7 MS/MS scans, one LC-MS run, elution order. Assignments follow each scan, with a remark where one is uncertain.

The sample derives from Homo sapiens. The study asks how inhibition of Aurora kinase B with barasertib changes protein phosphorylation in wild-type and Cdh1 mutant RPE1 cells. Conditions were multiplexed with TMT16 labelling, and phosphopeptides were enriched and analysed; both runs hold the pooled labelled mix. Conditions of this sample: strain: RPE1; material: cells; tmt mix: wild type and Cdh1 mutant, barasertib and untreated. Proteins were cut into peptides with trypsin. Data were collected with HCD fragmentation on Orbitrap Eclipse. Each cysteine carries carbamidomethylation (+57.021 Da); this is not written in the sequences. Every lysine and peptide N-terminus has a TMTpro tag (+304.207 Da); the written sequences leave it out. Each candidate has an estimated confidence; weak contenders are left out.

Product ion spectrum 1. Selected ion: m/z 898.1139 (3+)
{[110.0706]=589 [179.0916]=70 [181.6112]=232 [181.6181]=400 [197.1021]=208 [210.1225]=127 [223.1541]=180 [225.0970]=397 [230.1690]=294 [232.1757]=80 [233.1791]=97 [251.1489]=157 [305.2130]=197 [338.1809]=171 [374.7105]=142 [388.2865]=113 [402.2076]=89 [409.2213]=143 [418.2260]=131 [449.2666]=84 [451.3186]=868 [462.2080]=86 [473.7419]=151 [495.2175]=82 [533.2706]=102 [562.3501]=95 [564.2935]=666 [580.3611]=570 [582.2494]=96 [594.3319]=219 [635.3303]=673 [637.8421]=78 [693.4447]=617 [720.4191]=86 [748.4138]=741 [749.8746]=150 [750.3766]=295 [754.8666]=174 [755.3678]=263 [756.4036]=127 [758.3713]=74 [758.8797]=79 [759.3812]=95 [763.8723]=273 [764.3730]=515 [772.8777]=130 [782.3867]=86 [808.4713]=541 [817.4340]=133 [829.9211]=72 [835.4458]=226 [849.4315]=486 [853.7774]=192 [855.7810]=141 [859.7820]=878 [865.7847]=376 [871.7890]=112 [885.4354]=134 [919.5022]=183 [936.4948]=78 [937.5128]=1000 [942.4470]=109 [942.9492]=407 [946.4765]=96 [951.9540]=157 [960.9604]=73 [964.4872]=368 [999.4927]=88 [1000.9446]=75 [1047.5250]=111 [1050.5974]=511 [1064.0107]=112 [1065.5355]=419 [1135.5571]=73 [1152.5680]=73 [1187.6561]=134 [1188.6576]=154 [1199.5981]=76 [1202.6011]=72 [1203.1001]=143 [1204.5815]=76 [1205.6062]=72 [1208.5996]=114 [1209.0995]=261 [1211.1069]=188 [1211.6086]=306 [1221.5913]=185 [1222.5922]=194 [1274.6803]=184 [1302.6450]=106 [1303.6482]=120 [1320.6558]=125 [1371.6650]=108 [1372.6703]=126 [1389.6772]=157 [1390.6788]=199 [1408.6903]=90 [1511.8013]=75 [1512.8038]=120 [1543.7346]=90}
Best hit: GSDALSETSS[+79.9663]VSHIEDLEK
How sure: 0.95
Chemical formula: C98[13C]14H185N24[15N]4O45P
Calculated monoisotopic mass: 2691.3137 Da
Share of listed intensity explained: 52%
Cleavages seen: 16 of 18
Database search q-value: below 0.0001
Protein match: Pyridoxal-dependent decarboxylase domain-containing protein 1 (PDXDC1, Q6P996)
Position in protein: 713-731
Organism: Homo sapiens
Annotated peaks: 110.0706 = imm H, 197.1021 = int SH-CO, 223.1541 = int HI-CO, 225.0970 = int SH, 251.1489 = int HI, 305.2130 = tag ion, 338.1809 = int SHI, 449.2666 = b2, 451.3186 = y1, 495.2175 = int HIED, 562.3501 = y2-H2O, 564.2935 = b3, 580.3611 = y2, 594.3319 = y7²⁺, 635.3303 = b4, 637.8421 = y8²⁺, 693.4447 = y3, 720.4191 = a5, 748.4138 = b5, 772.8777 = b13-H3PO4²⁺, 808.4713 = y4, 817.4340 = b6-H2O, 835.4458 = b6, 919.5022 = y5-H2O, 936.4948 = a7, 937.5128 = y5, 946.4765 = b7-H2O, 964.4872 = b7, 1047.5250 = b8-H2O, 1050.5974 = y6, 1065.5355 = b8, 1152.5680 = b9, 1187.6561 = y7, 1188.6576 = y7 iso1, 1221.5913 = b10-H3PO4, 1222.5922 = b10-H3PO4 iso1, 1274.6803 = y8, 1320.6558 = b11-H3PO4

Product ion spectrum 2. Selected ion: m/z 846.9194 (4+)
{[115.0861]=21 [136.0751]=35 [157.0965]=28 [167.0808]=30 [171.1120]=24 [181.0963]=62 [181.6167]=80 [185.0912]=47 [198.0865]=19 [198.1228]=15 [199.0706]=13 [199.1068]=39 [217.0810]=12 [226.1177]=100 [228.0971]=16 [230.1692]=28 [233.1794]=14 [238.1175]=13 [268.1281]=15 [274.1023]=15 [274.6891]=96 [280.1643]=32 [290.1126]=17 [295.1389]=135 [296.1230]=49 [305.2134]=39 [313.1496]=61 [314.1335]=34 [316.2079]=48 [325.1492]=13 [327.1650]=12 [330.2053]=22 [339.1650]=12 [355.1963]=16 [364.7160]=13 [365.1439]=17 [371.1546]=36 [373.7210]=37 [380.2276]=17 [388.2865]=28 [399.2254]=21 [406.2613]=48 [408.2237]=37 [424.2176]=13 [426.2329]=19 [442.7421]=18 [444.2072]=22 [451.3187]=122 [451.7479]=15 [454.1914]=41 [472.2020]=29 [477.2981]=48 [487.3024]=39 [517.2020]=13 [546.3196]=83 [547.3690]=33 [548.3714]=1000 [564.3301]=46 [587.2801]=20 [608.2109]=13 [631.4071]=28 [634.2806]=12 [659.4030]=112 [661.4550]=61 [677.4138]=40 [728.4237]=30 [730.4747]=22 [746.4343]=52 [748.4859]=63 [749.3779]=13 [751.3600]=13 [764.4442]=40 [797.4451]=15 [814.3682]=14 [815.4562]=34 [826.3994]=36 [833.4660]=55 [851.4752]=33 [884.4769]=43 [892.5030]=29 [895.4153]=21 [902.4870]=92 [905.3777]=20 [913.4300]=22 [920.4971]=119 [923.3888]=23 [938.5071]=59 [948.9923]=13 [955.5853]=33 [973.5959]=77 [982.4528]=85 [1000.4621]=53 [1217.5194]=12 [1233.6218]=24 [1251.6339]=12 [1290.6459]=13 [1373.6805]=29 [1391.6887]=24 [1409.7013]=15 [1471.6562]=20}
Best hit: TASISSSPSEGTPTVGSYGCT[+79.9663]PQSLPK
How sure: 0.35
Runners-up: TASISSSPSEGTPTVGS[+79.9663]YGCTPQSLPK - 0.20; TASISSSPSEGT[+79.9663]PTVGSYGCTPQSLPK - 0.15; TASISSSPSEGTPT[+79.9663]VGSYGCTPQSLPK - 0.10; anything else - 0.20
The doubt is over which residue is modified.
Annotated peaks (first sequence): 136.0751 = imm Y, 157.0965 = int VG, 167.0808 = int SP-H2O, 171.1120 = int TP-CO, 181.0963 = int TP-H2O, 185.0912 = int SP, 198.1228 = int PQ-CO, 199.0706 = int SE-H2O, 199.1068 = int TP, 217.0810 = int SE, 226.1177 = int PQ, 274.1023 = int SEG, 274.6891 = y2²⁺, 295.1389 = int PQS-H2O, 296.1230 = int PSE-H2O, 305.2134 = tag ion, 313.1496 = int PQS, 314.1335 = int PSE, 355.1963 = int PTVG, 365.1439 = int GSYG, 371.1546 = int PSEG, 399.2254 = int TPTV, 406.2613 = b1, 426.2329 = int PQSL, 451.3187 = y1, 472.2020 = int PSEGT, 477.2981 = b2, 487.3024 = y6²⁺, 546.3196 = b3-H2O, 548.3714 = y2, 564.3301 = b3, 659.4030 = b4-H2O, 661.4550 = y3, 677.4138 = b4, 730.4747 = y4-H2O, 746.4343 = b5-H2O, 748.4859 = y4, 764.4442 = b5, 833.4660 = b6-H2O, 851.4752 = b6, 920.4971 = b7-H2O, 938.5071 = b7, 955.5853 = y6-H2O, 973.5959 = y6, 1233.6218 = b10-H2O, 1251.6339 = b10, 1290.6459 = b11-H2O, 1391.6887 = b12-H2O, 1409.7013 = b12

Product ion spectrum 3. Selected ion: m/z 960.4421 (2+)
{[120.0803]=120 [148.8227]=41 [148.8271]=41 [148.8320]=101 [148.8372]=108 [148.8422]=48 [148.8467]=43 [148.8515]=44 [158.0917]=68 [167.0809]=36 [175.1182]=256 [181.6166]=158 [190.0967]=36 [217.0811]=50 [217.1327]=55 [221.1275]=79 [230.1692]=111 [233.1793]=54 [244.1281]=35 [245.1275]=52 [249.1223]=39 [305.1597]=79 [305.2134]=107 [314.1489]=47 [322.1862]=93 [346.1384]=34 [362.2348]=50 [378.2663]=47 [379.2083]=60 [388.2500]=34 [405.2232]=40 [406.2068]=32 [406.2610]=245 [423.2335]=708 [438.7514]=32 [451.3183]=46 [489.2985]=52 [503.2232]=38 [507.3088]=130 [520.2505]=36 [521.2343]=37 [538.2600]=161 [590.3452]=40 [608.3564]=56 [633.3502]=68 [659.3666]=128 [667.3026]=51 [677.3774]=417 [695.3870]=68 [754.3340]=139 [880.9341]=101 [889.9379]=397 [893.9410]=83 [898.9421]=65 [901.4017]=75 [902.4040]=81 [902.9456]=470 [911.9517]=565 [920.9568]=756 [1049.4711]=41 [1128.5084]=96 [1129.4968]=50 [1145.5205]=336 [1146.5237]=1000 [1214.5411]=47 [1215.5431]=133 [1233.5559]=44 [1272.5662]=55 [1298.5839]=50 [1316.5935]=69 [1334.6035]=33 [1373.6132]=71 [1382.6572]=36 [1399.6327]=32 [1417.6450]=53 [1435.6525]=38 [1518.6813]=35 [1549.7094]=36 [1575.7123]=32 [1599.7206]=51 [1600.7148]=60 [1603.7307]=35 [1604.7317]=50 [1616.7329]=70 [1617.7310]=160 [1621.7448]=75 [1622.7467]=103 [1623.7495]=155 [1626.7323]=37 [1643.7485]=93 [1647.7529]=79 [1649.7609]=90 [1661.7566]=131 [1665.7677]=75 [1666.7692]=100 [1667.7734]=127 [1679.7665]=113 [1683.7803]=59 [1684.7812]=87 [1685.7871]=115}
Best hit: TTTS[+79.9663]PFFSEDTFR
How sure: 0.99
Chemical formula: C77[13C]7H124N17[15N]2O30P
Calculated monoisotopic mass: 1918.8675 Da
Share of listed intensity explained: 30%
Cleavages seen: 11 of 12
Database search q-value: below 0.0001
Protein match: Zinc finger protein 827 (ZNF827, Q17R98)
Position in protein: 757-769
Organism: Homo sapiens
Annotated peaks: 120.0803 = imm F, 158.0917 = y1-NH3, 175.1182 = y1, 305.1597 = y2-NH3, 305.2134 = tag ion, 322.1862 = y2, 378.2663 = a1, 405.2232 = y3-H2O, 406.2068 = y3-NH3, 406.2610 = b1, 423.2335 = y3, 489.2985 = b2-H2O, 507.3088 = b2, 520.2505 = y4-H2O, 521.2343 = y4-NH3, 538.2600 = y4, 590.3452 = b3-H2O, 608.3564 = b3, 667.3026 = y5, 677.3774 = b4-H3PO4, 754.3340 = y6, 901.4017 = y7, 902.4040 = y7 iso1, 1145.5205 = y9, 1214.5411 = y10-H3PO4

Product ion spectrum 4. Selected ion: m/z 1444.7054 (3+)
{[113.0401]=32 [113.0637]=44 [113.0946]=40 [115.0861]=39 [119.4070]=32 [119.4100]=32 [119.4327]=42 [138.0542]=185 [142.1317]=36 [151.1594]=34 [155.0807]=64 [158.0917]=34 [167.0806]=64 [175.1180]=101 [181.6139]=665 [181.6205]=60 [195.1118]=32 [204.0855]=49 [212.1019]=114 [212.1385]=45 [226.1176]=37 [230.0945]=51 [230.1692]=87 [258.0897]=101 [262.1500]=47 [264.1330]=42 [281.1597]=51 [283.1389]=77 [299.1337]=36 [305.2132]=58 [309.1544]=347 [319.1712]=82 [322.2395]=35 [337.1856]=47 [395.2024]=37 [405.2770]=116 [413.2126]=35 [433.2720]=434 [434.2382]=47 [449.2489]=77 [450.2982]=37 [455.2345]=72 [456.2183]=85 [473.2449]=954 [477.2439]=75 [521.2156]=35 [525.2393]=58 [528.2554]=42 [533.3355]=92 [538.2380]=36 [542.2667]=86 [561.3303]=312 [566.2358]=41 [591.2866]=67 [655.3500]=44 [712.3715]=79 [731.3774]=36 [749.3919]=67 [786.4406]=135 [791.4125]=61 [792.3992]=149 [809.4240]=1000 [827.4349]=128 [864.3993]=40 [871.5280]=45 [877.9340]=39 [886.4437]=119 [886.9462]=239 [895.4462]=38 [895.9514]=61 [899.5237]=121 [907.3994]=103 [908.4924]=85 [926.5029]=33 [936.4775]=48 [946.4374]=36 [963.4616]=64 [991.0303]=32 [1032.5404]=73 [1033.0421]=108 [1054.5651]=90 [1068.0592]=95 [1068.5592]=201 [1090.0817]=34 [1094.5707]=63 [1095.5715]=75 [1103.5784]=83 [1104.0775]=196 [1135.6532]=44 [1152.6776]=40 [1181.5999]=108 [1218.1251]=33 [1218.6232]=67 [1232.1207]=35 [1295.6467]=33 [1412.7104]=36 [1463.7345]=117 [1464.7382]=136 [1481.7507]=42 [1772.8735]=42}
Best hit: QQPQLPRPPTTGGSEGAGAAPCPPNPANSWVPGLS[+79.9663]PGGSR
How sure: 0.99
Chemical formula: C177[13C]7H289N54[15N]2O61PS
Calculated monoisotopic mass: 4331.0868 Da
Share of listed intensity explained: 68%
Cleavages seen: 14 of 39
Protein match: NHS-like protein 3 (NHSL3, Q9P206)
Position in protein: 470-509
Organism: Homo sapiens
Annotated peaks: 155.0807 = int PG, 158.0917 = y1-NH3, 175.1180 = y1, 195.1118 = int PP, 212.1019 = int PN, 226.1176 = int QP, 230.0945 = int PC-CO, 258.0897 = int PC, 262.1500 = y2, 283.1389 = int NPA, 299.1337 = int PGGS, 305.2132 = tag ion, 309.1544 = int PPN, 319.1712 = y3, 405.2770 = a1, 433.2720 = b1, 455.2345 = y5-H2O, 456.2183 = y5-NH3, 473.2449 = y5, 477.2439 = int PPNPA, 533.3355 = a2, 542.2667 = y6-H3PO4, 561.3303 = b2, 566.2358 = int PCPPN, 591.2866 = int PPNPAN, 655.3500 = y7-H3PO4, 712.3715 = y8-H3PO4, 786.4406 = b4, 809.4240 = y9-H3PO4, 871.5280 = a5, 886.4437 = y18-H3PO4²⁺, 886.9462 = y18-H3PO4²⁺ iso1, 899.5237 = b5, 907.3994 = y9, 908.4924 = y10-H3PO4, 1032.5404 = b18²⁺, 1033.0421 = b18²⁺ iso1, 1068.0592 = b19²⁺, 1068.5592 = b19²⁺ iso1, 1094.5707 = y11-H3PO4, 1095.5715 = y11-H3PO4 iso1, 1103.5784 = b20²⁺, 1104.0775 = b20²⁺ iso1, 1135.6532 = b7-NH3, 1152.6776 = b7, 1181.5999 = y12-H3PO4, 1232.1207 = b22²⁺, 1295.6467 = y13-H3PO4, 1463.7345 = y15-H3PO4, 1464.7382 = y15-H3PO4 iso1

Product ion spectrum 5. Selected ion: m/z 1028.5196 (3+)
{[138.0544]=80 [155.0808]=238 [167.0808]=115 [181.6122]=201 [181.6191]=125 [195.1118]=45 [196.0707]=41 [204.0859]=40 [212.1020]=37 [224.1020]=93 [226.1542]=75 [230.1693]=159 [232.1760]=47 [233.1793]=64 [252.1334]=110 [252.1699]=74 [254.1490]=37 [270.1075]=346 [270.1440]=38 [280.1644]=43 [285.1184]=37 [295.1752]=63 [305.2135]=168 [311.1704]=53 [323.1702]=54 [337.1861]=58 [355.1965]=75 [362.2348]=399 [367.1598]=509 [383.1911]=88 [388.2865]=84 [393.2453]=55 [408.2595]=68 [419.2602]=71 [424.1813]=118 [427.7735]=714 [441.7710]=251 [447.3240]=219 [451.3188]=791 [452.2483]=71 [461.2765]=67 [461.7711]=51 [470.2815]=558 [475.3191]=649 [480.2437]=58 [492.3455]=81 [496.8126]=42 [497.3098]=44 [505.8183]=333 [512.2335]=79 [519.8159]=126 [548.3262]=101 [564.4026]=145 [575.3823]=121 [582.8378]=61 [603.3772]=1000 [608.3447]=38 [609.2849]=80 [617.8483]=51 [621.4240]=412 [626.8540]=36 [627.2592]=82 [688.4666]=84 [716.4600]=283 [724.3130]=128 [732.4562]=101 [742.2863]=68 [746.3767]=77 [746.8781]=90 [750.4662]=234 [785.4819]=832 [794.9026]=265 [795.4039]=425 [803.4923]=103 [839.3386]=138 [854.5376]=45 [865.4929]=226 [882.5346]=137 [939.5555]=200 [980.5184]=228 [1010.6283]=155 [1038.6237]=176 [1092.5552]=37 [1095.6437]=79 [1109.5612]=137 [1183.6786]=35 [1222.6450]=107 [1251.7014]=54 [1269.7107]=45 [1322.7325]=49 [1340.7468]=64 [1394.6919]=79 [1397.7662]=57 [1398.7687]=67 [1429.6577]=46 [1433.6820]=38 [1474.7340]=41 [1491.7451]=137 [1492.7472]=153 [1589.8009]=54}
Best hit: GIQLS[+79.9663]PGVGSSAGPPGDLEDDEGLK
How sure: 0.99
Chemical formula: C117[13C]14H214N29[15N]4O49P
Calculated monoisotopic mass: 3082.5357 Da
Share of listed intensity explained: 65%
Cleavages seen: 15 of 24
Protein match: GRB10-interacting GYF protein 1 (GIGYF1, O75420)
Position in protein: 402-426
Organism: Homo sapiens
Annotated peaks: 155.0808 = int PG, 195.1118 = int PP, 252.1334 = int GPP, 254.1490 = int PGV, 270.1075 = int PGD, 305.2135 = tag ion, 311.1704 = int PGVG, 323.1702 = int AGPP, 362.2348 = b1, 367.1598 = int PPGD, 383.1911 = int PGDL, 447.3240 = a2, 451.3188 = y1, 475.3191 = b2, 480.2437 = int PPGDL, 512.2335 = int PGDLE, 564.4026 = y2, 575.3823 = a3, 603.3772 = b3, 609.2849 = int PPGDLE, 621.4240 = y3, 627.2592 = int PGDLED, 688.4666 = a4, 716.4600 = b4, 732.4562 = y4-H2O, 746.3767 = y11²⁺, 746.8781 = y11²⁺ iso1, 750.4662 = y4, 785.4819 = b5-H3PO4, 794.9026 = y12²⁺, 795.4039 = y12²⁺ iso1, 865.4929 = y5, 882.5346 = b6-H3PO4, 939.5555 = b7-H3PO4, 980.5184 = b6, 1038.6237 = b8-H3PO4, 1095.6437 = b9-H3PO4, 1109.5612 = y7, 1222.6450 = y8, 1269.7107 = b11-H3PO4, 1340.7468 = b12-H3PO4, 1394.6919 = y10, 1397.7662 = b13-H3PO4, 1398.7687 = b13-H3PO4 iso1, 1491.7451 = y11, 1492.7472 = y11 iso1

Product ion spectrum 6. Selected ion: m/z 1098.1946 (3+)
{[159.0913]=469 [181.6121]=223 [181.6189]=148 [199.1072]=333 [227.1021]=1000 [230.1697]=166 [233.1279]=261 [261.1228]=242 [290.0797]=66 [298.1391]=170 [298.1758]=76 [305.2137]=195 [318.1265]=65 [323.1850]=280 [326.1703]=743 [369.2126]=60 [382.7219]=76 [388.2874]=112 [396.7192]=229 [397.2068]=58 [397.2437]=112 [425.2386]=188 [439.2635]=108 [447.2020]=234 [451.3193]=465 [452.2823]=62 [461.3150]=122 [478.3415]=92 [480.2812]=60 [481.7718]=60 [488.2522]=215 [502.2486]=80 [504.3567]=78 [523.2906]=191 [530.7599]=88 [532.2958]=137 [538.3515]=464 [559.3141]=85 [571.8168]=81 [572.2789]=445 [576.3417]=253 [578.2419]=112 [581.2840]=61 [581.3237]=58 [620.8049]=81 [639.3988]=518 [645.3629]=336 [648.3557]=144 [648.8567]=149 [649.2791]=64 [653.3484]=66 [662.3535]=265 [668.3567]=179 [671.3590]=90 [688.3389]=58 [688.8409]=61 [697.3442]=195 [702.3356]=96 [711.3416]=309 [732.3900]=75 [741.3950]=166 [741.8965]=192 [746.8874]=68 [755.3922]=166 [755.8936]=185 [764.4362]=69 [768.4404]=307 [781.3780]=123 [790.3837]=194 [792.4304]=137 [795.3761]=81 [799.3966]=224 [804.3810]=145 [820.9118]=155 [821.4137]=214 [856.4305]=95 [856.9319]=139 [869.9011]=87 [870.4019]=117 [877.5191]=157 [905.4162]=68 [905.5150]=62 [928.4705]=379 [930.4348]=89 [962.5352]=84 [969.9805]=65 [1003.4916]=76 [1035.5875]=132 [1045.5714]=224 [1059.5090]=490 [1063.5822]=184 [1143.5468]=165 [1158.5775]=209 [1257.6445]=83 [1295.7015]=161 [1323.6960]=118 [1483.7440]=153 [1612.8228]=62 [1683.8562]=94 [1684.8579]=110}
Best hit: RDS[+79.9663]FIGTPYWMAPEVVMCETSK
How sure: 0.99
Chemical formula: C131[13C]14H225N30[15N]4O44PS3
Calculated monoisotopic mass: 3291.5665 Da
Share of listed intensity explained: 71%
Cleavages seen: 17 of 21
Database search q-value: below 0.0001
Protein match: STE20-like serine/threonine-protein kinase (SLK, Q9H2G2)
Position in protein: 187-208
Organism: Homo sapiens
Annotated peaks: 159.0913 = imm W, 199.1072 = int TP, 227.1021 = int PE, 233.1279 = int PY-CO, 261.1228 = int PY, 290.0797 = int CE, 298.1391 = int APE, 305.2137 = tag ion, 318.1265 = int WM, 323.1850 = b3-H3PO4²⁺, 326.1703 = int PEV, 369.2126 = int IGTP, 396.7192 = b4-H3PO4²⁺, 397.2068 = int APEV, 425.2386 = int PEVV, 447.2020 = int PYW, 451.3193 = y1, 461.3150 = b1, 481.7718 = b6-H3PO4²⁺, 502.2486 = b5²⁺, 530.7599 = b6²⁺, 532.2958 = b7-H3PO4²⁺, 538.3515 = y2, 559.3141 = b2-NH3, 572.2789 = b7-H2O²⁺, 576.3417 = b2, 578.2419 = int PYWM, 581.2840 = b7²⁺, 620.8049 = b8-H2O²⁺, 639.3988 = y3, 645.3629 = b3-H3PO4, 649.2791 = int PYWMA, 662.3535 = b9-H3PO4²⁺, 702.3356 = b9-H2O²⁺, 711.3416 = b9²⁺, 755.3922 = b10-H3PO4²⁺, 755.8936 = b10-H3PO4²⁺ iso1, 768.4404 = y4, 792.4304 = b4-H3PO4, 795.3761 = b10-H2O²⁺, 804.3810 = b10²⁺, 820.9118 = b11-H3PO4²⁺, 821.4137 = b11-H3PO4²⁺ iso1, 856.4305 = b12-H3PO4²⁺, 856.9319 = b12-H3PO4²⁺ iso1, 869.9011 = b11²⁺, 870.4019 = b11²⁺ iso1, 905.4162 = b12²⁺, 905.5150 = b5-H3PO4, 928.4705 = y5, 962.5352 = b6-H3PO4, 1003.4916 = b5, 1059.5090 = y6, 1063.5822 = b7-H3PO4, 1143.5468 = b7-H2O, 1158.5775 = y7, 1257.6445 = y8, 1323.6960 = b9-H3PO4, 1483.7440 = y10

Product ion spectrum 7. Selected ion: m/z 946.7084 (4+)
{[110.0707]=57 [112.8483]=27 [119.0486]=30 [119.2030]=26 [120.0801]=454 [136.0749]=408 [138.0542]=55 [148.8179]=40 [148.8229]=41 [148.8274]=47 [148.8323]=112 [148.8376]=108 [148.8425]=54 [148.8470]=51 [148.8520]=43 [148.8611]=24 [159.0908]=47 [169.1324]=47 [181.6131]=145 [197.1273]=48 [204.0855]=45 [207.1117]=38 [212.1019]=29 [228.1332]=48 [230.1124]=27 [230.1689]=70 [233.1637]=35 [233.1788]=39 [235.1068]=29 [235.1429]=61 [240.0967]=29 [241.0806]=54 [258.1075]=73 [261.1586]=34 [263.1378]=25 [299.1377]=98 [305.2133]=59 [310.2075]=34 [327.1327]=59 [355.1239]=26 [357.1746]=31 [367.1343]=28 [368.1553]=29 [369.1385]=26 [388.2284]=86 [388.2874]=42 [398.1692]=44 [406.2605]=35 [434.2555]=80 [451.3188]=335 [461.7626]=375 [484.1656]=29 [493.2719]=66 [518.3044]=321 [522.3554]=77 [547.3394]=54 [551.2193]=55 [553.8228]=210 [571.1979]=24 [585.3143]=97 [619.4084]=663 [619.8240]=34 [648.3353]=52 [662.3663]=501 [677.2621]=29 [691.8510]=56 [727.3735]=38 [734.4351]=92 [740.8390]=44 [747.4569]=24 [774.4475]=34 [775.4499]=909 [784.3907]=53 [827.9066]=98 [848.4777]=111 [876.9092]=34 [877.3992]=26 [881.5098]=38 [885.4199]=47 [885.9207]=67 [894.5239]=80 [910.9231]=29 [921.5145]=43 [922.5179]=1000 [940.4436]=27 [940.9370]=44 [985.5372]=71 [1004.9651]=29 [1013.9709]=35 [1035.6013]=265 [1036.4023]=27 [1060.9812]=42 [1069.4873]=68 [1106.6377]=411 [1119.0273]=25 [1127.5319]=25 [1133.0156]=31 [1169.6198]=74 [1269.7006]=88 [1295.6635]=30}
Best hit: ELDLFLAYYVQEQDSGQSGS[+79.9663]PSHNDPAK
How sure: 0.99
Chemical formula: C151[13C]14H250N37[15N]4O58P
Calculated monoisotopic mass: 3782.7962 Da
Share of listed intensity explained: 71%
Cleavages seen: 16 of 27
Protein match: Nuclear factor 1 B-type (NFIB, O00712)
Position in protein: 175-202
Organism: Homo sapiens
Annotated peaks: 110.0707 = imm H, 120.0801 = imm F, 136.0749 = imm Y, 207.1117 = int AY-CO, 228.1332 = int VQ, 230.1124 = int QE-CO, 233.1637 = int LF-CO, 235.1068 = int AY, 235.1429 = int YV-CO, 240.0967 = int QE-H2O, 258.1075 = int QE, 261.1586 = int LF, 263.1378 = int YV, 299.1377 = int YY-CO, 305.2133 = tag ion, 310.2075 = y3²⁺, 327.1327 = int YY, 357.1746 = int VQE, 367.1343 = int HND, 398.1692 = int AYY, 406.2605 = a1, 434.2555 = b1, 451.3188 = y1, 493.2719 = y6²⁺, 522.3554 = y2, 547.3394 = b2, 551.2193 = int PSHND, 585.3143 = y8²⁺, 619.4084 = y3, 619.8240 = y9-H3PO4²⁺, 648.3353 = y10-H3PO4²⁺, 662.3663 = b3, 691.8510 = y11-H3PO4²⁺, 734.4351 = y4, 740.8390 = y11²⁺, 747.4569 = a4, 775.4499 = b4, 784.3907 = y13-H3PO4²⁺, 827.9066 = y14-H3PO4²⁺, 848.4777 = y5, 885.4199 = y15-H3PO4²⁺, 885.9207 = y15-H3PO4²⁺ iso1, 894.5239 = a5, 922.5179 = b5, 985.5372 = y6, 1013.9709 = y17-H3PO4²⁺, 1035.6013 = b6, 1106.6377 = b7, 1127.5319 = y19-H3PO4²⁺, 1169.6198 = y8, 1269.7006 = b8, 1295.6635 = y10-H3PO4